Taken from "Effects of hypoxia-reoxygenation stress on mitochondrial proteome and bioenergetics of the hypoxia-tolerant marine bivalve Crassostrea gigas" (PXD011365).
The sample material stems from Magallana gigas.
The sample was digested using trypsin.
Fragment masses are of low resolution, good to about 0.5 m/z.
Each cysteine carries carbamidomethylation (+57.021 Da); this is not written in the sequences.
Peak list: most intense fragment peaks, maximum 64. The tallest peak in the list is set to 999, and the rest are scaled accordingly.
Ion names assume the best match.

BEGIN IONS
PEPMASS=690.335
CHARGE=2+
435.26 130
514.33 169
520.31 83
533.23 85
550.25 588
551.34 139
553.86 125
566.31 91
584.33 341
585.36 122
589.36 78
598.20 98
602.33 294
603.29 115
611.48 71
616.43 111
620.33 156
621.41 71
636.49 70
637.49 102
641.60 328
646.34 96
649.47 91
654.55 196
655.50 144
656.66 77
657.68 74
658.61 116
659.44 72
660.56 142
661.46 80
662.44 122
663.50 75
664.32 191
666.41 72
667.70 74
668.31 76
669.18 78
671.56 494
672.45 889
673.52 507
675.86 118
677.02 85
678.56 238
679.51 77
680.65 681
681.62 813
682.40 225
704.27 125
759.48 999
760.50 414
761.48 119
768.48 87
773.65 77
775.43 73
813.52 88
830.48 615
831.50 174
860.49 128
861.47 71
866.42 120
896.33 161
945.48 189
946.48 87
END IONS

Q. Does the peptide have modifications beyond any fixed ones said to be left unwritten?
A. The answer is no.

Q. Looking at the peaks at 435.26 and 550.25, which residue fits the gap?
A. Observed difference: 114.99. Matching residue: aspartate (D). Residue mass: 115.03.

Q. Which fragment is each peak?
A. {"589.36": "y5", "830.48": "y7 +QL", "945.48": "y8 +D", "435.26": "b3 +RYD", "550.25": "b4 +D", "533.23": "b4-NH3", "860.49": "b7-H2O", "681.62": "parent-H2O 2+", "551.34": "b4 isotope", "831.50": "y7 isotope", "946.48": "y8 isotope"}

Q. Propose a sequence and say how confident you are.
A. RYDDQLSQQAR (prob. 95%)